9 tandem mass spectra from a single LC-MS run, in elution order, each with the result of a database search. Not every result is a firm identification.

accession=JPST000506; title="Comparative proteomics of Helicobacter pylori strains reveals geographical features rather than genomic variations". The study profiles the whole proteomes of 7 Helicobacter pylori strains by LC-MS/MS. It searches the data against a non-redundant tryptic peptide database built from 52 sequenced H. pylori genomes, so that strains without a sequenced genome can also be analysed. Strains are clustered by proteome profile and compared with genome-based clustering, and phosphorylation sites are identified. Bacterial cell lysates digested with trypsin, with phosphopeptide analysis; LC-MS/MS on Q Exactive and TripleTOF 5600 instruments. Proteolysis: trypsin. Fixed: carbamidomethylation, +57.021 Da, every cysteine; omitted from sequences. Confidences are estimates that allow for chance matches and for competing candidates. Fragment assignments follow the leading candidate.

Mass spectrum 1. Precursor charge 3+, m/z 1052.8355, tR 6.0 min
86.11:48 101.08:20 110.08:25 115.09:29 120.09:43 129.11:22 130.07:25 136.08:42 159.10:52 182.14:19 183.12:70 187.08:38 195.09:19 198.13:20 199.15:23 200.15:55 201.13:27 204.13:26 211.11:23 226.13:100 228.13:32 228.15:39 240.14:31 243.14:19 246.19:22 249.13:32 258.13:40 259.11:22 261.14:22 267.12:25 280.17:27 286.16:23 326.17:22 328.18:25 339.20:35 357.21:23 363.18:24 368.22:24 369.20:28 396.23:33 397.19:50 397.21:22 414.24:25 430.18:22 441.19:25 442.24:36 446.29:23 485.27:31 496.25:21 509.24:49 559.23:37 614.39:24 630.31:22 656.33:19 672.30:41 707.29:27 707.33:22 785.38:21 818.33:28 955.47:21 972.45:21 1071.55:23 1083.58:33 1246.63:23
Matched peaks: y2 (246.19), y4 (446.29), y9 (1083.58), y10 (1246.63), b2 (228.13), b4 (485.27), b2-NH3 (211.11), b3-NH3 (397.19), b5-H2O (630.31), a2 (200.15)
Candidate peptides:
1. QVWAYPQIGEM(ox)DSYLLYHEELESLVK (prob. 0.60)

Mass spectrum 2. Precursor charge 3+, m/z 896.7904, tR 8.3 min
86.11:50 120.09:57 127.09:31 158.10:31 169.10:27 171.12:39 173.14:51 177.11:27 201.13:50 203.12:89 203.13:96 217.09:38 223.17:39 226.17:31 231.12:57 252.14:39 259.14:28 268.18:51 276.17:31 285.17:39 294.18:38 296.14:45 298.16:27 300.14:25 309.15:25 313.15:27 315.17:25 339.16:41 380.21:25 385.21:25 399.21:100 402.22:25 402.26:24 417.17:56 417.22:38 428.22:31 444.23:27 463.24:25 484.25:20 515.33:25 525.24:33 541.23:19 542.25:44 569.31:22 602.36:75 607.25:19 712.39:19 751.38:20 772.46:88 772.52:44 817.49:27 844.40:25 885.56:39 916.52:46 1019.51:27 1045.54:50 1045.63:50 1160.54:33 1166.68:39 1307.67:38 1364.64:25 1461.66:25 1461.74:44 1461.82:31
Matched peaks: y4 (515.33), y5 (602.36), y7 (772.46), y8 (885.56), y11 (1307.67), y13 (1461.74), b2 (231.12), b4 (417.22), y3-NH3 (385.21), y14-NH3++ (751.38), b4-H2O (399.21), b15-NH3 (1364.64), a2 (203.12), internal PATSA (428.22), internal CLGL (444.23)
Candidate peptides:
1. MVVSVPATSANLGPGFDCLGLSLNLR (prob. 0.90)
Mods: only the fixed ones
Cleavages seen: 8 of 25
Taxon: Helicobacter pylori

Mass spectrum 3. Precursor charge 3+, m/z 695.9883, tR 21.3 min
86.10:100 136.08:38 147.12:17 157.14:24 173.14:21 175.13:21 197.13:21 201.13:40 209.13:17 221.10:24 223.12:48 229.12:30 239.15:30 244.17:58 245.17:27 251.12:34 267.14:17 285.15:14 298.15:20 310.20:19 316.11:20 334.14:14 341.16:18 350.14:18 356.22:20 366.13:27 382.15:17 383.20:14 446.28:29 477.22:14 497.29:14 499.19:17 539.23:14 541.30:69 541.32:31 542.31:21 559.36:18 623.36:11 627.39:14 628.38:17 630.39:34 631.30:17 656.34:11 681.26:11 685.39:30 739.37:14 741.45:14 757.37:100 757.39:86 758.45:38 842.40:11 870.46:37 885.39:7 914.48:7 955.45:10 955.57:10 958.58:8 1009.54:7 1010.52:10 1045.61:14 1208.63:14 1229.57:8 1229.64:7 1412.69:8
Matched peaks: y4 (446.28), y5 (559.36), y6 (630.39), y7 (758.45), y9 (958.58), y10 (1045.61), y11 (1208.63), b3 (366.13), y5-NH3 (542.31), y7-NH3 (741.45), a2 (223.12)
Candidate peptides:
1. SYDMSYMYSSLQAISAIR (prob. 0.90)
Mods: none
Cleavages seen: 8 of 17

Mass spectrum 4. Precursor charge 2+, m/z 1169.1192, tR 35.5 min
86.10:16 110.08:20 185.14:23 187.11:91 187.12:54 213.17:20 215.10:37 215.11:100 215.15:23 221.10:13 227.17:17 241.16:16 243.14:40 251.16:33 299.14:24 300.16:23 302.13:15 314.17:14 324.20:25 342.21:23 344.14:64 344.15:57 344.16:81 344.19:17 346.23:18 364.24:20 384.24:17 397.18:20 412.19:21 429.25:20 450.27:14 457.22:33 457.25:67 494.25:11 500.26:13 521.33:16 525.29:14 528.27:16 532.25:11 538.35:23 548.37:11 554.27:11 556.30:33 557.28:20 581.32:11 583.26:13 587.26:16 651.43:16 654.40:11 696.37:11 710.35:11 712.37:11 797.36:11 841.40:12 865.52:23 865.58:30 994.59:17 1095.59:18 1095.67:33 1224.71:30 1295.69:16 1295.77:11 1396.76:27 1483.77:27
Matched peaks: y4 (538.35), y5 (651.43), y7 (865.58), y8 (994.59), y9 (1095.67), y10 (1224.71), y11 (1295.69), y12 (1396.76), y13 (1483.77), b2 (215.10), b3 (344.14), b4 (457.22), b5 (556.30), y3-NH3 (384.24), y4-NH3 (521.33), b11-H2O (1095.59), a2 (187.11), internal TAE (302.13), internal LLH (364.24)
Candidate peptides:
1. DVEIVAINSTAETETLLHLIR (prob. 0.99)
Mods: none
Cleavages seen: 13 of 20
Taxon: Helicobacter pylori

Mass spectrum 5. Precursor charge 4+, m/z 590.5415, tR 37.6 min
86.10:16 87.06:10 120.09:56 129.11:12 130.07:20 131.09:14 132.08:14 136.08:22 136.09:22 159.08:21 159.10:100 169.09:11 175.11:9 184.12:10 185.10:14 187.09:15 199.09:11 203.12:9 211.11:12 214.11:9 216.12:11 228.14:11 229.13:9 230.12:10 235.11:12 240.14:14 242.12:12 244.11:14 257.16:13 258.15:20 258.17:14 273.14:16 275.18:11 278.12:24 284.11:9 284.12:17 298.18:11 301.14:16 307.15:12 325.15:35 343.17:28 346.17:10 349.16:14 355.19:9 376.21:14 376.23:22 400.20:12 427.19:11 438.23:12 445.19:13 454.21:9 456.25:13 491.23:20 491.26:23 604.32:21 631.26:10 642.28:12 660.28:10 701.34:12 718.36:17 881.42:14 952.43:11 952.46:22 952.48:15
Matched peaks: y2 (275.18), y3 (376.21), y4 (491.23), y5 (604.32), y6 (718.36), y7 (881.42), y8 (952.48), b2 (159.08), y2-NH3 (258.15), y6-NH3 (701.34), b3-H2O (242.12), b4-H2O (343.17), b5-H2O (456.25), a2 (131.09), internal NWV (400.20)
Candidate peptides:
1. SATTLFGSGWNWVAYNLDTQK (prob. 0.90)
Mods: none
Cleavages seen: 8 of 20

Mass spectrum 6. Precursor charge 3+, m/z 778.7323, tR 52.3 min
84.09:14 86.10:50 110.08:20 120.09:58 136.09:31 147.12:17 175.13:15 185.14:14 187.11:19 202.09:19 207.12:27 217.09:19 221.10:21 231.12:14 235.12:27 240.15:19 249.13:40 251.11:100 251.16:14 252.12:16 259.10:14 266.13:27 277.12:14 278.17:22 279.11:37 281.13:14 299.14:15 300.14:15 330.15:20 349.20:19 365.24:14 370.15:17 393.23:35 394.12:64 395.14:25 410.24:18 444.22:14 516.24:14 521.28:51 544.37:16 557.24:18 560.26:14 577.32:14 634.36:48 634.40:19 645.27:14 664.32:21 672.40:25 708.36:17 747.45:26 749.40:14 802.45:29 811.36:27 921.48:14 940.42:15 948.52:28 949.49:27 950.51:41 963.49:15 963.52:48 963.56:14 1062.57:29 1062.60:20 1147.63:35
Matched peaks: y3 (349.20), y6 (664.32), y7 (811.36), y8 (940.42), b4 (393.23), b5 (521.28), b6 (634.36), b7 (747.45), b9 (963.52), b11 (1147.63), y5-NH3 (560.26), b7-H2O++ (365.24)
Candidate peptides:
1. GVVHQLITDLAVFEFSNNAMK selected as M+1 (prob. 0.90)
Mods: none
Cleavages seen: 10 of 20

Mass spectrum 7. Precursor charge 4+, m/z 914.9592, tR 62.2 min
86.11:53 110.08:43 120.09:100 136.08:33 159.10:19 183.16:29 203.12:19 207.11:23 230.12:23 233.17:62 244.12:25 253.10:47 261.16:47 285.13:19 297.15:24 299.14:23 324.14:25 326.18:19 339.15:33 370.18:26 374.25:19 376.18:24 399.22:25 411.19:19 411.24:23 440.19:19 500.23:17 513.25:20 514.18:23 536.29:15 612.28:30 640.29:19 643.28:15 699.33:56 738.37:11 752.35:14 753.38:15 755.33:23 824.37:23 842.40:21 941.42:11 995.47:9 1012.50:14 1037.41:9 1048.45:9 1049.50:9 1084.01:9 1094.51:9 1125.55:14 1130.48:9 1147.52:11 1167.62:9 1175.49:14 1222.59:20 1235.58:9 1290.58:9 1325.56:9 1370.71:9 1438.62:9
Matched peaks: y3 (376.18), y4 (513.25), y5 (699.33), y8 (1012.50), y9 (1125.55), y10 (1222.59), b2 (261.16), b3 (374.25), b21++ (1167.62), y8-NH3 (995.47), a2 (233.17), internal SHN (339.15), internal PLEA (411.24), H immonium (110.08)
Candidate peptides:
1. LFLQASTQIAMTSHNLSVLYDTPLEAIWHDNK (prob. 0.90)
Mods: none
Cleavages seen: 9 of 31
Taxon: Helicobacter pylori

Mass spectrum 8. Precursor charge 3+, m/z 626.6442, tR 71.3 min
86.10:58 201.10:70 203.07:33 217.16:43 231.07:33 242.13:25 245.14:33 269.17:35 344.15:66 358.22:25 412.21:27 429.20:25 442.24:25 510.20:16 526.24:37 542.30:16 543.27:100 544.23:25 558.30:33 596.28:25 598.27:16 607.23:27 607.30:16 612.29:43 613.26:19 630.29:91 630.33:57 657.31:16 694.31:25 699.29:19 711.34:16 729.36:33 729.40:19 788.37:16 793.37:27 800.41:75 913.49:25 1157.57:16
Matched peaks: y4 (510.20), y6 (694.31), y7 (793.37), b2 (231.07), b3 (344.15), b5 (544.23), b6 (657.31), b7 (788.37), y5-CH4SO (543.27), y8-CH4SO (800.41), y9-CH4SO (913.49), a2 (203.07)
Candidate peptides:
1. DDLAEIMLLAVSPGMM(ox)R (prob. 0.45)
2. DDLAEIMLLAVSPGM(ox)MR (prob. 0.45)
Taxon: Helicobacter pylori

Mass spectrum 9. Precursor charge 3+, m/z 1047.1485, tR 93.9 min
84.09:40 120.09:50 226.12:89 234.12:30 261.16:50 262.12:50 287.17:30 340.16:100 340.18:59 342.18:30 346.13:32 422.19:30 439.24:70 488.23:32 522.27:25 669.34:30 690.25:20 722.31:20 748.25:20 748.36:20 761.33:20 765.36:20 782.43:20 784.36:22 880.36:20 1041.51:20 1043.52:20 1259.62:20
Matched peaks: y2 (261.16), y4 (522.27), y5 (669.34), y6 (782.43), y9 (1259.62), a3 (340.16), precursor-NH3+++ (1041.51), internal QNV (342.18), internal SEE (346.13), internal PQNV (439.24)
Candidate peptides:
1. GYFPQNVSEEISGEETLYQWLFNFNK (prob. 0.60)